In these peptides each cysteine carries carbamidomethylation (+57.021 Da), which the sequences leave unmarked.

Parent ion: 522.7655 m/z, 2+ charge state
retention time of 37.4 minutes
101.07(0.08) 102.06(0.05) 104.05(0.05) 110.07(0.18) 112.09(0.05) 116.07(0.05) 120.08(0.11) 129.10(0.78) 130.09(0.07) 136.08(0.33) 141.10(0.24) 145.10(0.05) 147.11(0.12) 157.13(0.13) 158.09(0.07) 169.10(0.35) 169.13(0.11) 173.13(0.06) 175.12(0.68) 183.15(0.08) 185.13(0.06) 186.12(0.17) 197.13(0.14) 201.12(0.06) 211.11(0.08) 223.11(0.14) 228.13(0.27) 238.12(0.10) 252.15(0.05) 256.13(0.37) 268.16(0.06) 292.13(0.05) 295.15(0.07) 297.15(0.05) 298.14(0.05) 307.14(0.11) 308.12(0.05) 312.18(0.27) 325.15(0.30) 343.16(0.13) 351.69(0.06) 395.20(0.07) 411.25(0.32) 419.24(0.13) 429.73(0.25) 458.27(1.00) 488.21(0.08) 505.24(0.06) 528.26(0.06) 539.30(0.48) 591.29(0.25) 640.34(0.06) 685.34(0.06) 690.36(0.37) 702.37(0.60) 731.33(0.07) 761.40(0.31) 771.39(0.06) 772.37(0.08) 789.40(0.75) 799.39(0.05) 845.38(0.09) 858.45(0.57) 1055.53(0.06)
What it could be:
#1 [Formyl]-NLSYQVHR (90%)
Modified residues: formylation on the N-terminus
Elemental formula: C45H69N15O14
Calculated monoisotopic mass: 1043.5148 Da
Share of listed intensity explained: 46%
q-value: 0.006
From protein: Catenin delta-1 (CTNND1, O60716)
Residues: 585-592
Explained peaks:
101.07(0.08)[imm Q] 102.06(0.05)[n/a] 104.05(0.05)[n/a] 110.07(0.18)[imm H] 112.09(0.05)[imm R-NH3] 116.07(0.05)[n/a] 120.08(0.11)[n/a] 129.10(0.78)[n/a] 130.09(0.07)[n/a] 136.08(0.33)[imm Y] 141.10(0.24)[n/a] 145.10(0.05)[n/a] 147.11(0.12)[n/a] 157.13(0.13)[n/a] 158.09(0.07)[y1-NH3] 169.10(0.35)[n/a] 169.13(0.11)[n/a] 173.13(0.06)[internal LS-CO] 175.12(0.68)[y1] 183.15(0.08)[n/a] 185.13(0.06)[n/a] 186.12(0.17)[n/a] 197.13(0.14)[n/a] 201.12(0.06)[internal LS] 211.11(0.08)[n/a] 223.11(0.14)[n/a] 228.13(0.27)[a2] 238.12(0.10)[b2-H2O] 252.15(0.05)[n/a] 256.13(0.37)[b2] 268.16(0.06)[n/a] 292.13(0.05)[internal YQ] 295.15(0.07)[y2-NH3] 297.15(0.05)[n/a] 298.14(0.05)[n/a] 307.14(0.11)[n/a] 308.12(0.05)[n/a] 312.18(0.27)[y2] 325.15(0.30)[b3-H2O] 343.16(0.13)[b3] 351.69(0.06)[y5(2+)] 395.20(0.07)[y6(2+)] 411.25(0.32)[y3] 419.24(0.13)[n/a] 429.73(0.25)[n/a] 458.27(1.00)[n/a] 488.21(0.08)[b4-H2O] 505.24(0.06)[n/a] 528.26(0.06)[n/a] 539.30(0.48)[y4] 591.29(0.25)[n/a] 640.34(0.06)[n/a] 685.34(0.06)[y5-NH3] 690.36(0.37)[n/a] 702.37(0.60)[y5] 731.33(0.07)[n/a] 761.40(0.31)[n/a] 771.39(0.06)[y6-H2O] 772.37(0.08)[y6-NH3] 789.40(0.75)[y6] 799.39(0.05)[n/a] 845.38(0.09)[n/a] 858.45(0.57)[n/a] 1055.53(0.06)[n/a]

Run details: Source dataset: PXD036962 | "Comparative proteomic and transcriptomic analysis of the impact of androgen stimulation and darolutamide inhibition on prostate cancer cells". The sample is from Homo sapiens. Experimental condition: strain: VCaP; material: prostate cancer cell line. Digestion of the proteins employed trypsin. Measured on Q Exactive Plus (HCD).